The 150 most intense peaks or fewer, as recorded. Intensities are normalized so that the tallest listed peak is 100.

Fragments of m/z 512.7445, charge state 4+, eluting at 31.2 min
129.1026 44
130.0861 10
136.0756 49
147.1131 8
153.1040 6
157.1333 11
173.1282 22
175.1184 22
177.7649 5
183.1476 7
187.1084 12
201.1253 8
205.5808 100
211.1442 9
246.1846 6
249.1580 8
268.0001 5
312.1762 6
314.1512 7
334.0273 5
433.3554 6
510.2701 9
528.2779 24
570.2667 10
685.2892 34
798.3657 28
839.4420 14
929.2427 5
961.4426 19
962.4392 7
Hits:
1) KNPSTPMMTVYLDEEHR, probable
Mods: none
Molecular formula: C87H138N24O29S2
Explained intensity: 47%
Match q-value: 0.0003
Species: Pyrococcus furiosus
Residues the ladder does not order: K1-T5, P6-V10
Peak assignments: y1 +R 175.12; y2 +H 312.18; y4 +EE 570.27; y5 +D 685.29; y6 +L 798.37; y7 +Y 961.44; b5 528.28; b5-H2O 510.27; int TV-CO 173.13; int TV 201.13; imm Y 136.08; y7 iso1 962.44

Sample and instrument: The sample under study is from Pyrococcus furiosus. Sample details: material: His-tag affinity eluate from cell lysate; genotype: His-tagged rpoD (RNA polymerase subunit D); treatment: pulldown bait: His-tagged RNA polymerase; time: 12 hours growth; medium: half-strength SME with yeast extract, peptone, pyruvate; setting: 95 °C, anaerobic. Protease for the digest: trypsin. The spectra were recorded on Q Exactive HF.